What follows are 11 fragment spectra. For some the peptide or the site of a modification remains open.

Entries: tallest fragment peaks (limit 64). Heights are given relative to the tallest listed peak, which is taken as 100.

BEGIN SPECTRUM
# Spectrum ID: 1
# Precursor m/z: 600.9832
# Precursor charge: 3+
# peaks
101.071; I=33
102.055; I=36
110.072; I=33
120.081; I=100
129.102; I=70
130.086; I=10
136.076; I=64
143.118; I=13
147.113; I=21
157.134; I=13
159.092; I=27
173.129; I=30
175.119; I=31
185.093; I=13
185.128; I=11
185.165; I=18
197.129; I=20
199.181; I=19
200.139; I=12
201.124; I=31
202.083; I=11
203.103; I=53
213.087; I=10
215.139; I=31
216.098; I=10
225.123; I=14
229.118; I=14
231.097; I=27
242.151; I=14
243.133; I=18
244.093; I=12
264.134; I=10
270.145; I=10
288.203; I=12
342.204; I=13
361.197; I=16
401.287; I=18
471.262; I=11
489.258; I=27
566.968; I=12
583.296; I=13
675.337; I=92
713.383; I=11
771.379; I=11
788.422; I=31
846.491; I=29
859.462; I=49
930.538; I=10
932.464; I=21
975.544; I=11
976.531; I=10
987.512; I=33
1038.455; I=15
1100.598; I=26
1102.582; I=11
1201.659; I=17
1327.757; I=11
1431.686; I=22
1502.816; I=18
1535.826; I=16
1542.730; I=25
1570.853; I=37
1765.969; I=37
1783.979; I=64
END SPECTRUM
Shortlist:
#1 TEDQKVIQALWQWR - near certain
Peak assignments:
- y4, 675.337
- a2, 203.103
- y6, 859.462
- y12, 1570.853
- E immonium, 102.055
- y7, 987.512
- Q immonium, 101.071
- y5, 788.422
- y1, 175.119
- b2, 231.097
- y3, 489.258
- W immonium, 159.092
- y8, 1100.598
- y2, 361.197
- y10, 1327.757
- b2-18, 213.087

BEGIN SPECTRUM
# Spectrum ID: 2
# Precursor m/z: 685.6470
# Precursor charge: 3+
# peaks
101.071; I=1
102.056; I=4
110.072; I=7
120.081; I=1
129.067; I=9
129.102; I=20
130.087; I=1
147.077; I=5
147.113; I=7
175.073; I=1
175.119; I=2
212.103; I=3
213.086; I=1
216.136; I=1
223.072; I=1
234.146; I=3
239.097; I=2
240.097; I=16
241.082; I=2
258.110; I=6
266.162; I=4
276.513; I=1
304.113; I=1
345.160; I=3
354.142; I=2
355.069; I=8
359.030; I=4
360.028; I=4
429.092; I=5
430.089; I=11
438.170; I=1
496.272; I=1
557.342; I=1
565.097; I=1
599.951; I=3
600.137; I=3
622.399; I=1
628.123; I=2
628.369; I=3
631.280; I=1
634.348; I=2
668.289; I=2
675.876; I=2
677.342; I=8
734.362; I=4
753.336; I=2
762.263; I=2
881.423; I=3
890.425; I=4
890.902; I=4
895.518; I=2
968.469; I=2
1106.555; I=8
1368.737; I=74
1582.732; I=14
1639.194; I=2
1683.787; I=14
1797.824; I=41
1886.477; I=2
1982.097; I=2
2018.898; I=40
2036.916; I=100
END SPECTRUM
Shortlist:
#1 EQNTDENKQSKEENFSK - near certain
Peak assignments:
- y15, 1797.824
- y1-18, 129.102
- b2-18, 240.097
- y13, 1582.732
- y14, 1683.787
- y1, 147.113
- b2, 258.110
- y12^2, 734.362
- y15-18^2, 890.425
- a1, 102.056
- y15-17^2, 890.902
- y2, 234.146
- y7, 881.423
- y15^3, 599.951
- b3-18, 354.142
- b2-17, 241.082
- y8, 968.469
- y6, 753.336
- y2-18, 216.136
- y1-17, 130.087
- Q immonium, 101.071
- F immonium, 120.081

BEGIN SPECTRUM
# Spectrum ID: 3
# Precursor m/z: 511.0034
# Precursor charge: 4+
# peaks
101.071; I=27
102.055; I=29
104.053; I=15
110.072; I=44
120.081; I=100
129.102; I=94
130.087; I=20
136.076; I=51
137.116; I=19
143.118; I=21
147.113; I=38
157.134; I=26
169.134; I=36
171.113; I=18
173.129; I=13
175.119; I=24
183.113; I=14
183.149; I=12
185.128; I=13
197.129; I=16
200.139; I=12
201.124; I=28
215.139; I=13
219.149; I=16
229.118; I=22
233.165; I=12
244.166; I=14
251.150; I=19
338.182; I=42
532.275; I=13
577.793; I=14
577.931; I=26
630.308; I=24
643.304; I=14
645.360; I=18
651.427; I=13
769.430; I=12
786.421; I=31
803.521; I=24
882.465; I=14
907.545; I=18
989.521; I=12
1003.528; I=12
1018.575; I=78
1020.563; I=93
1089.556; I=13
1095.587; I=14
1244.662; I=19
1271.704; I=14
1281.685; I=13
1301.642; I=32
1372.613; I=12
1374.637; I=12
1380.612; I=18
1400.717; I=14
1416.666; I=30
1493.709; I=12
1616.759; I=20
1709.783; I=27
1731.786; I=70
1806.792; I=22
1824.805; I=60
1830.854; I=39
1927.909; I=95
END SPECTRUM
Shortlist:
#1 IPVDEIDRPGSFASHMNR - toss-up
Peak assignments:
- F immonium, 120.081
- y17, 1927.909
- y15, 1731.786
- H immonium, 110.072
- y16, 1830.854
- E immonium, 102.055
- y15^3, 577.931
- y1, 175.119
- y11^2, 630.308
- y14, 1616.759
- M immonium, 104.053
- y17^3, 643.304
- a2, 183.149
- y12, 1374.637

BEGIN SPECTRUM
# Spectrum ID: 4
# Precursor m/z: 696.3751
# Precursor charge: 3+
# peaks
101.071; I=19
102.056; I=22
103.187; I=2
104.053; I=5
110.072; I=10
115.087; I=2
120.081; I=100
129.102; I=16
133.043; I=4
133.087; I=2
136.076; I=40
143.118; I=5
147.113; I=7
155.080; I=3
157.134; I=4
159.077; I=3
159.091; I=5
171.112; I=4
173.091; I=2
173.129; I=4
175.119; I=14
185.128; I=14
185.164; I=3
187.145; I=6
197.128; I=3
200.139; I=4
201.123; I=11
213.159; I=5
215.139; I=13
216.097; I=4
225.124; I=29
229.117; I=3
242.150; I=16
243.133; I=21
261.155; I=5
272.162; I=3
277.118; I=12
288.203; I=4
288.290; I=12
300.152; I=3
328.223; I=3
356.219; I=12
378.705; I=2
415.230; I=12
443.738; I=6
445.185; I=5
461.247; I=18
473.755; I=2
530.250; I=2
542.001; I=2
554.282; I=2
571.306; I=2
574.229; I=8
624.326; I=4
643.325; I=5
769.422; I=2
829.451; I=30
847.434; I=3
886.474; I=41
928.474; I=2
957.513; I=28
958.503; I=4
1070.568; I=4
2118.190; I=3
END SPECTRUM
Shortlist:
#1 [+42.0106]-SLLQSALDFLAGPGTLGAASR - very likely
Peak assignments:
- F immonium, 120.081
- y10, 886.474
- y9, 829.451
- b2-18, 225.124
- y11, 957.513
- a1, 102.056
- b2, 243.133
- Q immonium, 101.071
- y5, 461.247
- int. LQ, 242.150
- y1, 175.119
- int. AL, 185.128
- a2, 215.139
- b3, 356.219
- y9^2, 415.230
- int. LD-28, 201.123
- y10^2, 443.738
- int. LG-28, 143.118
- int. AL-28, 157.134
- int. QS, 216.097
- int. LG, 171.112
- int. SAL, 272.162
- int. GP, 155.080
- int. SA, 159.077
- a3, 328.223
- int. LD, 229.117
- b5-17, 554.282
- b5, 571.306

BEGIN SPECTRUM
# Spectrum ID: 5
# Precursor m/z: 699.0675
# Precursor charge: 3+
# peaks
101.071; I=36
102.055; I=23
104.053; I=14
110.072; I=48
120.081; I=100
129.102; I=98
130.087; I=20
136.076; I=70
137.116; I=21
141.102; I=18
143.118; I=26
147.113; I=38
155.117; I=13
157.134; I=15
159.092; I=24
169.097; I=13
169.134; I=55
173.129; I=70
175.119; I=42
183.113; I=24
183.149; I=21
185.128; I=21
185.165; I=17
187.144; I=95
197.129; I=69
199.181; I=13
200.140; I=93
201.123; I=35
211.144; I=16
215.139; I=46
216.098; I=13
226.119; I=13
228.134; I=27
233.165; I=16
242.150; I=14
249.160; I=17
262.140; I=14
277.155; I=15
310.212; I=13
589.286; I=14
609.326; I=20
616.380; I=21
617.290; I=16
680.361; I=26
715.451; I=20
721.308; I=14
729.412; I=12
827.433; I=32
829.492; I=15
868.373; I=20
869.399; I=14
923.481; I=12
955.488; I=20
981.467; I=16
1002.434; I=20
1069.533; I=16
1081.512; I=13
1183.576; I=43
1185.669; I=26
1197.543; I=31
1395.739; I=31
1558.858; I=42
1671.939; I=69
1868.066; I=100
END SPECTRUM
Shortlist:
#1 NIPVITGSKDLQNVNITLR - near certain
Peak assignments:
- y17, 1868.066
- a2, 200.140
- y15, 1671.939
- y14, 1558.858
- y1, 175.119
- Q immonium, 101.071
- b2, 228.134
- y10, 1185.669
- y5, 616.380
- y6, 715.451
- y7, 829.492
- int. IPV, 310.212
- y13^2, 729.412

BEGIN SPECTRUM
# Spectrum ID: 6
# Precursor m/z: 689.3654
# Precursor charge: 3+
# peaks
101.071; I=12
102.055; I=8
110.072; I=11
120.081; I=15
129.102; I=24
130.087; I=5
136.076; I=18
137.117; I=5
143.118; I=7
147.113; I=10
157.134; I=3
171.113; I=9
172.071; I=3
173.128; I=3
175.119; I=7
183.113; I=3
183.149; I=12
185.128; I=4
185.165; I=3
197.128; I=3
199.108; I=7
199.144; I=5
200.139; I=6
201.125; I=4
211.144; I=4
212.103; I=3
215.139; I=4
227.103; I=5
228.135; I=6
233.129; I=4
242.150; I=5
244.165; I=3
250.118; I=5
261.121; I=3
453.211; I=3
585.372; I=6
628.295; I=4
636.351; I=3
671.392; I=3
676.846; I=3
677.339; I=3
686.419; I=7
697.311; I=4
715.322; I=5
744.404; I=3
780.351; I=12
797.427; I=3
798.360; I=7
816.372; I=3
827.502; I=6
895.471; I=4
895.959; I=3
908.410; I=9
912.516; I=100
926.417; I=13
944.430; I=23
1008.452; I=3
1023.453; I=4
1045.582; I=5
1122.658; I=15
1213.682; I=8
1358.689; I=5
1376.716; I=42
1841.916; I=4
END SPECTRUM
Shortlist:
#1 TPPSSSASTQPLPETPVLTR - very likely
Peak assignments:
- y8, 912.516
- b10, 944.430
- y10, 1122.658
- b10-18, 926.417
- Q immonium, 101.071
- a2, 171.113
- E immonium, 102.055
- b9-18, 798.360
- y1, 175.119
- y6, 686.419
- b2, 199.108
- y5, 585.372
- b8, 715.322
- b8-18, 697.311
- b7, 628.295
- b9, 816.372

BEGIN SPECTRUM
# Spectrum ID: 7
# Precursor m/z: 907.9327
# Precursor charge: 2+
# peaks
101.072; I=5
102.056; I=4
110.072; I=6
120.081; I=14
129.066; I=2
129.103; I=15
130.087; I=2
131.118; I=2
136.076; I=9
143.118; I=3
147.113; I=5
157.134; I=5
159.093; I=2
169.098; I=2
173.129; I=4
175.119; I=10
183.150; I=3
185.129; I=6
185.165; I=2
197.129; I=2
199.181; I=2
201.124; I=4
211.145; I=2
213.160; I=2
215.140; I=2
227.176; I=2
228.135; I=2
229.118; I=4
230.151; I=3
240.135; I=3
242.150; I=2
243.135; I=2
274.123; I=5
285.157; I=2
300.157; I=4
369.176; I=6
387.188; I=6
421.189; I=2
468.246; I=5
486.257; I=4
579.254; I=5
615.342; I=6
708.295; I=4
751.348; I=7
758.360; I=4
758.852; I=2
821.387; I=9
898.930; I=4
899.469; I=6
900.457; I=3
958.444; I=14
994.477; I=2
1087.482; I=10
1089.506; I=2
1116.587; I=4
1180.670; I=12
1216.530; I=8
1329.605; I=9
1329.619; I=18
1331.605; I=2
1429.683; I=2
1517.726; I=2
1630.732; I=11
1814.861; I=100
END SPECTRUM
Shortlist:
#1 ALDSVLEEHLESAMDR - near certain
Peak assignments:
- prec, 1814.861
- y8, 958.444
- y14, 1630.732
- y1, 175.119
- y9, 1087.482
- y7, 821.387
- y11, 1329.605
- y10, 1216.530
- b2, 185.129
- H immonium, 110.072
- b4, 387.188
- b4-18, 369.176
- a2, 157.134
- y5, 579.254
- b5-18, 468.246
- E immonium, 102.056
- prec-18^2, 898.930
- y6, 708.295
- b3, 300.157
- b5, 486.257
- y13^2, 758.360
- b9, 994.477
- y3, 421.189

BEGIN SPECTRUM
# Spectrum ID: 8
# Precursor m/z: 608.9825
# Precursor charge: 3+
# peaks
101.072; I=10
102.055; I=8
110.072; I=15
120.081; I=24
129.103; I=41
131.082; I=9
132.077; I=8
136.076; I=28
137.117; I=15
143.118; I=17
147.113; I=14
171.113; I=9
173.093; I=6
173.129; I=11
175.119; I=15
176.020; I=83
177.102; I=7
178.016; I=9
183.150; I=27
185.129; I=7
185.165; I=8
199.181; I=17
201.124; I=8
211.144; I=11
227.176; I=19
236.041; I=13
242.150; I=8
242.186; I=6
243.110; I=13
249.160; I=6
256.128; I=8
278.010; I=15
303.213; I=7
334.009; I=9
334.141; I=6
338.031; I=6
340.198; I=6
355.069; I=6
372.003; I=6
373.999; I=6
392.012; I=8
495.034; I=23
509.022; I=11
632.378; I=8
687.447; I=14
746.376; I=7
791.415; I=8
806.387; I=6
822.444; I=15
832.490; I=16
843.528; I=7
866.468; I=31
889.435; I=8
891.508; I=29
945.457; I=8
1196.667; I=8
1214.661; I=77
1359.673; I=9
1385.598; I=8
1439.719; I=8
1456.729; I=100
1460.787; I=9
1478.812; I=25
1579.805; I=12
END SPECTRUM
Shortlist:
#1 SAPLPSATAHQQQLYGR - very likely
Peak assignments:
- y13, 1456.729
- Y immonium, 136.076
- y1, 175.119
- H immonium, 110.072
- Q immonium, 101.072
- a2, 131.082
- y12, 1359.673
- b3, 256.128
- y13-17, 1439.719

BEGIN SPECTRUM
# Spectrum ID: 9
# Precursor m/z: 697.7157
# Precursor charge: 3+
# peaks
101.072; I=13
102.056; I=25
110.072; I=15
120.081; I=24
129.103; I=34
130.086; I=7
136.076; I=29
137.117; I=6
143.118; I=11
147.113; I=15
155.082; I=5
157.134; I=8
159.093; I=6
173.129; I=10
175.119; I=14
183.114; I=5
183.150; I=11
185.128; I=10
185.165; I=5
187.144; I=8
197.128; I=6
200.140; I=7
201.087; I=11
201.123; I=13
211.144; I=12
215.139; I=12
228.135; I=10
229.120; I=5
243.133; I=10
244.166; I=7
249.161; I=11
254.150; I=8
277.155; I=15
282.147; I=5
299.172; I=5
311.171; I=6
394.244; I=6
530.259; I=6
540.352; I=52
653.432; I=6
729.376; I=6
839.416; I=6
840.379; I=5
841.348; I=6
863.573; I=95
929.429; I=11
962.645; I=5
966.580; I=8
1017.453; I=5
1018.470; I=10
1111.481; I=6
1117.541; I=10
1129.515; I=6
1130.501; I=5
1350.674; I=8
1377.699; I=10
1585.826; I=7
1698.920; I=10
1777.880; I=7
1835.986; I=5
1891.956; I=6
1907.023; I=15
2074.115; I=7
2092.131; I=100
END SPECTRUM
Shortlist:
#1 QGIEATEEAAEVPLLPPAKK - very likely
Peak assignments:
- y8, 863.573
- y5, 540.352
- y1-18, 129.103
- E immonium, 102.056
- y1, 147.113
- a1, 101.072
- b9, 929.429
- y1-17, 130.086
- y6, 653.432
- b11, 1129.515
- b11-18, 1111.481
- b8-17, 841.348
- int. PPAK, 394.244
- b3-17, 282.147
- b8-18, 840.379
- y9, 962.645
- b3, 299.172

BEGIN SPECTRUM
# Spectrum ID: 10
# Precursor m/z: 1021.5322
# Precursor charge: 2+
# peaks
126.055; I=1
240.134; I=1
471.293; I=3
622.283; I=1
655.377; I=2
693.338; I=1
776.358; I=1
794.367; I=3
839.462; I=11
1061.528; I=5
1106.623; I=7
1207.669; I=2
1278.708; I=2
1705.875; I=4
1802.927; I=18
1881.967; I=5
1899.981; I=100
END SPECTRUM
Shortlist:
#1 AAPPPSNEATPAVPSPSPNLK - very likely
Peak assignments:
- y19, 1899.981
- y18, 1802.927
- y8, 839.462
- y11, 1106.623
- y19-18, 1881.967
- y17, 1705.875
- y4, 471.293
- y6, 655.377
- y13, 1278.708
- y12, 1207.669
- b3, 240.134
- int. PPPSNE, 622.283

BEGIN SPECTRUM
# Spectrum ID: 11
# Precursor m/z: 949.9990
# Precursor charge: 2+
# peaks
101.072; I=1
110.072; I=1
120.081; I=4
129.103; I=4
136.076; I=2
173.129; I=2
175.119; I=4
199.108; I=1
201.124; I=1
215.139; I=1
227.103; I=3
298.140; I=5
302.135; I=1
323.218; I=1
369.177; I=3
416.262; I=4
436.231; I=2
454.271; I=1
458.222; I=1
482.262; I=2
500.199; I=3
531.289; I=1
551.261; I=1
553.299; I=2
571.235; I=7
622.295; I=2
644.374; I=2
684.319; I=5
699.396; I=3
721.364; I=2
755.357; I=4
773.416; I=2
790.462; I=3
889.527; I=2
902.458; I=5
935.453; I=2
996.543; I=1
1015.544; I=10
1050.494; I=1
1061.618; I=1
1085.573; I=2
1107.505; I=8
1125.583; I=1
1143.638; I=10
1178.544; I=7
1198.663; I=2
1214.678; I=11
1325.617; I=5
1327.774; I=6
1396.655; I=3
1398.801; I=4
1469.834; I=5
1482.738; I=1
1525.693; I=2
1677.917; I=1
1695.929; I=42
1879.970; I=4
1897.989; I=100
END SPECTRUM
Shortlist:
#1 SDPEAALAKLEELDQLR as its M+1 isotope - very likely
Peak assignments:
- prec, 1897.989
- y15, 1695.929
- y10, 1214.678
- y9, 1143.638
- y8, 1015.544
- b6, 571.235
- y13, 1469.834
- b7, 684.319
- y7, 902.458
- int. PEA, 298.140
- y3, 416.262
- y12, 1398.801
- y1, 175.119
- b8, 755.357
- int. PE, 227.103
- int. PEAA, 369.177
- b5, 500.199
- y6, 773.416
- int. PEAALA, 553.299
- int. PEAAL, 482.262
- y5, 644.374
- Q immonium, 101.072
- b10, 996.543
- y15-18, 1677.917
- y4, 531.289
- b11, 1125.583
- int. PE-28, 199.108
- b14, 1482.738

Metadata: The analysed material came from Gallus gallus. Mitotic chromosome scaffolds isolated from SILAC-labelled cells with SMC2 on or off, mixed, digested and analysed by LC-MS/MS with HCD on an LTQ Orbitrap Velos. Digested with trypsin. The mass spectrometer was LTQ Orbitrap Velos.